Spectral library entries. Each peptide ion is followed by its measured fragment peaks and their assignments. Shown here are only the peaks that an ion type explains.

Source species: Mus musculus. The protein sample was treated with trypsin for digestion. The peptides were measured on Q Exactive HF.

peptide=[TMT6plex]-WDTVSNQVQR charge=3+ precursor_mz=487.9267
157.109 3 y1-18
158.093 10 y1-17
159.092 6 imm(W)
175.119 46 y1
202.082 7 SN internal
228.134 5 QV internal
230.170 50 whole tag
243.109 5 NQ internal
286.151 19 y2-17
303.178 21 y2
330.141 7 SNQ internal
385.219 3 y3-17
388.254 6 a1
402.246 20 y3
416.250 16 b1
513.278 8 y4-17
530.305 12 y4
531.277 100 b2
604.330 19 a3
614.314 24 b3-18
627.321 4 y5-17
632.325 53 b3
644.348 12 y5
713.376 3 b4-18
714.353 10 y6-17
800.413 5 b5-18
818.424 3 b5
Estimated confidence: secure

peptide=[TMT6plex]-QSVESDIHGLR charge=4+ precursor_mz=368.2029
158.093 20 y1-17
175.119 58 y1
230.170 33 whole tag
241.645 73 y4^2+
288.203 8 y2
298.187 5 y5^2+
308.171 5 IHG internal
328.198 8 y3-17
345.224 100 y3
465.257 6 y4-17
482.283 38 y4
595.367 6 y5
858.404 5 b6-17
Estimated confidence: secure

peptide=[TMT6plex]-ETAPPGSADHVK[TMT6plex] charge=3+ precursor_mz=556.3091
209.140 10 HV-28 internal
225.098 7 DH-28 internal
230.170 50 whole tag
237.134 4 HV internal
242.113 3 PGS internal
252.134 7 PPG internal
253.093 11 DH internal
306.705 10 y3^2+
313.150 2 PGSA internal
324.130 3 ADH internal
331.218 7 a1
339.166 4 PPGS internal
359.212 16 b1
376.275 78 y1
410.203 2 PPGSA internal
428.177 8 PGSAD internal
432.266 7 a2
442.249 6 b2-18
460.260 42 b2
475.344 52 y2
503.302 21 a3
513.287 8 b3-18
520.290 5 y8^2+
525.230 16 PPGSAD internal
531.297 100 b3
559.810 3 y9-18^2+
568.817 5 y9^2+
612.403 21 y3
628.350 9 b4
727.429 5 y4
782.424 7 b6
869.457 4 b7
885.499 2 y6
942.518 3 y7
1039.574 5 y8
1055.520 12 b9
Estimated confidence: secure

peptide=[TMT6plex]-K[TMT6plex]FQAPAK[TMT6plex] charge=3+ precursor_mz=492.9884
120.081 16 imm(F)
230.170 100 whole tag
294.218 5 b1^2+
367.752 6 b2^2+
376.276 60 y1
431.781 15 b3^2+
447.313 8 y2
467.299 5 b4^2+
544.366 20 y3
587.428 5 b1
615.403 8 y4
890.530 4 y6
Estimated confidence: secure